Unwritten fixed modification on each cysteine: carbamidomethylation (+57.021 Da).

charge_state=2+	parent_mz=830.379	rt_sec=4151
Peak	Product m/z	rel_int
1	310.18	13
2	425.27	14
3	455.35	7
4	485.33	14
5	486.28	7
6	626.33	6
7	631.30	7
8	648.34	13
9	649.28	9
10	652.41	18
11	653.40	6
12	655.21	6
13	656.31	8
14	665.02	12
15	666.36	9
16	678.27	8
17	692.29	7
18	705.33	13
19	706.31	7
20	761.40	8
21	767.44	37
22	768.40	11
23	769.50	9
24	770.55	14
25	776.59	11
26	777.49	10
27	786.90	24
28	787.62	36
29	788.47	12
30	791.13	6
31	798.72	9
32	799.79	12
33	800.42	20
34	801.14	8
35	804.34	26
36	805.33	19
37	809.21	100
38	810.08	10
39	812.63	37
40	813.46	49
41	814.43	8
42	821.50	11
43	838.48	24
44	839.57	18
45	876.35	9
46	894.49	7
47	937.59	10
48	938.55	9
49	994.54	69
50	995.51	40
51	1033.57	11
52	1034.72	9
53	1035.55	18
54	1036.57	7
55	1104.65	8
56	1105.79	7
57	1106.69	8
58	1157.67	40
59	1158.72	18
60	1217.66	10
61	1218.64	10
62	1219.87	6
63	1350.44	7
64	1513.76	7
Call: ESDK[Carbamyl]YGVADNIDYK, 90%
Mods: carbamylation on K4
Chemical formula: C71H106N18O28
Backbone bonds with an ion: 9 of 13
Source protein: Sublancin immunity protein SunI (sunI, O31989)
Location: 53-66
Neutral mass: 1658.743 Da
Stretches of unproven order: E1-D3, N10-I11, Y13-K14
Labelled peaks:
310.18,y2
425.27,y3
485.33,b4-H2O
648.34,b5-H2O
652.41,y5
653.40,y5 isotope
665.02,y11^2+
666.36,b5
705.33,b6-H2O
767.44,y6
768.40,y6 isotope
804.34,b7-H2O
821.50,parent-H2O^2+
838.48,y7
876.35,b8-NH3
937.59,y8
994.54,y9
995.51,y9 isotope
1104.65,b10-H2O
1157.67,y10
1158.72,y10 isotope
1217.66,b11-H2O

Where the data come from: Sample origin: Bacillus subtilis subsp. subtilis str. 168. Sample conditions: strain: 168 trp+; material: cells; extract: Lys-C digest; method: LTQ Orbitrap Elite, CID. Fragmentation was done with CID. Low-resolution MS/MS; allow 0.5 m/z on fragment masses.